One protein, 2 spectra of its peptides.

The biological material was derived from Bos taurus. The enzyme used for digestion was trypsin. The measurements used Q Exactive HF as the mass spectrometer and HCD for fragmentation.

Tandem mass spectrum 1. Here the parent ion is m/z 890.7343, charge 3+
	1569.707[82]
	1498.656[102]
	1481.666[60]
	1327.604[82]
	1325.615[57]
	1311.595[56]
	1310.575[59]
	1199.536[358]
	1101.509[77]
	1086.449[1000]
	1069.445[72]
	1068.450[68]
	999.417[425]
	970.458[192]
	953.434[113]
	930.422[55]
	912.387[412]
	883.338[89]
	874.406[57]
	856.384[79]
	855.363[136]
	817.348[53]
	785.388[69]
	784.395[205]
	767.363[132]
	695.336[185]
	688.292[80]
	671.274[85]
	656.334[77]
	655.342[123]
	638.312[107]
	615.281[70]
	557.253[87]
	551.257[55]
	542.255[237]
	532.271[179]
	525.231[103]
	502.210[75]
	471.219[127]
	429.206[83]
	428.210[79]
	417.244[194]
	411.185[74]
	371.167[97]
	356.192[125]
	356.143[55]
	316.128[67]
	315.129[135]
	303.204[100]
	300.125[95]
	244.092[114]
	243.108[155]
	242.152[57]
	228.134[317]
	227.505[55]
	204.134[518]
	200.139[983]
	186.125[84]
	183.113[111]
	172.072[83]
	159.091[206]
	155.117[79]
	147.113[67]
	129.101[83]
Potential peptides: {"NIQDALEWMAGNQLSSGC(+57.02)YDNVGK": "99%"}
Annotation:
  147.11 y1
  204.13 y2
  303.20 y3
  417.24 y4
  532.27 y5
  695.34 y6
  855.36 y7
  912.39 y8
  999.42 y9
  1086.45 y10
  1199.54 y11
  1327.60 y12
  1498.66 y14
  1569.71 y15
  228.13 b2
  356.19 b3
  471.22 b4
  542.26 b5
  655.34 b6
  970.46 b8
  1101.51 b9
  129.10 y1-H2O
  186.13 y2-H2O
  1068.45 y10-H2O
  1310.58 y12-NH3
  525.23 b5-NH3
  638.31 b6-NH3
  767.36 b7-NH3
  953.43 b8-NH3
  200.14 a2
  172.07 int(GN)
  243.11 int(NQ)
  244.09 int(QD)
  315.13 int(QDA)
  316.13 int(EW)
  371.17 int(AGNQ)
  159.09 immonium W
  1069.45 y10-H2O isotope

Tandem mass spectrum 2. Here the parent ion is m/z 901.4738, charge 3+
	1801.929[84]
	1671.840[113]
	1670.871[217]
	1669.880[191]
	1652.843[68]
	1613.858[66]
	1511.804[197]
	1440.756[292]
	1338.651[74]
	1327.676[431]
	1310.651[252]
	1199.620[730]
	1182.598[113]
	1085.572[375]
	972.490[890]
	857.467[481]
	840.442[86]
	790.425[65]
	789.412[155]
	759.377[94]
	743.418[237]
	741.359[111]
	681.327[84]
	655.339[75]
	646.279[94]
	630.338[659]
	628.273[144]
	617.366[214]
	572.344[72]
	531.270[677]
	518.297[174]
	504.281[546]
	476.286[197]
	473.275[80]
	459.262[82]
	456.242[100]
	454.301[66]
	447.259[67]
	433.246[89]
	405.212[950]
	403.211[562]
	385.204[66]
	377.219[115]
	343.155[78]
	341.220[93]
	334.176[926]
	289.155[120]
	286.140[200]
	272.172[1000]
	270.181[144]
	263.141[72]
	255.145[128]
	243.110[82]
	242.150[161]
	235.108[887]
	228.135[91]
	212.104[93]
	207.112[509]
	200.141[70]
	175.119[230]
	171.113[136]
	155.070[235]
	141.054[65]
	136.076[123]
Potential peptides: {"AYVAVLGDIMGTALQNLDNLVQMPR": "99%"}
Annotation:
  175.12 y1
  272.17 y2
  403.21 y3
  531.27 y4
  630.34 y5
  743.42 y6
  857.47 y7
  972.49 y8
  1085.57 y9
  1199.62 y10
  1327.68 y11
  1440.76 y12
  1511.80 y13
  1669.88 y15
  235.11 b2
  334.18 b3
  405.21 b4
  504.28 b5
  617.37 b6
  789.41 b8
  255.15 y2-NH3
  840.44 y7-NH3
  1182.60 y10-NH3
  1310.65 y11-NH3
  655.34 y11-H2O++
  1652.84 y15-NH3
  207.11 a2
  377.22 a4
  476.29 a5
  171.11 int(VA)
  200.14 int(NL-CO)
  228.14 int(NL)
  242.15 int(LQ)
  243.11 int(QN)
  263.14 int(YV)
  270.18 int(VAV)
  286.14 int(LGD)
  341.22 int(LVQ)
  385.20 int(VLGD)
  433.25 int(YVAV)
  456.24 int(LDNL)
  136.08 immonium Y
  1670.87 y15 isotope

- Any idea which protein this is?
  Alpha-2-macroglobulin like 1 (A2ML1, F1MB32).

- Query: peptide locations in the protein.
  AYVAVLGDIMGTALQNLDNLVQMPR (948-972), NIQDALEWMAGNQLSSGCYDNVGK (1062-1085).

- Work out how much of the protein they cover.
  The peptides include 49 of the 1458 residues of the protein (3%).